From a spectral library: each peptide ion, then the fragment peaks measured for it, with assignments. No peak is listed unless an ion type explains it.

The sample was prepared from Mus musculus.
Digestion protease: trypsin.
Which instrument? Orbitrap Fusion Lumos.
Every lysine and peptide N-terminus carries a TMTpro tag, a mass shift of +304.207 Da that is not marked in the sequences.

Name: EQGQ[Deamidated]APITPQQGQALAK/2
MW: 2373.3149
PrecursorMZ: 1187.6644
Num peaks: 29
226.1187 71 internal-PQ
305.2138 194 tag ion
354.1765 102 internal-PQQ
406.2610 83 a1
434.2568 454 b1
451.3194 581 y1
522.3568 478 y2
539.2585 66 internal-PQQGQ
562.3147 256 b2
610.2939 76 internal-PQQGQA
619.3368 171 b3
635.4399 299 y3
706.4767 311 y4
720.3832 283 a4
748.3790 837 b4
791.4212 141 a5
819.4160 999 b5
834.5369 66 y5
891.5552 212 y6
916.4667 105 b6
1001.5584 81 a7
1019.6140 107 y7
1029.5536 384 b7
1112.5883 119 b8-H2O
1130.6039 288 b8
1227.7089 66 y9-NH3
1244.7273 424 y9
1345.7777 133 y10
1555.9135 76 y12
Estimated probability: 99%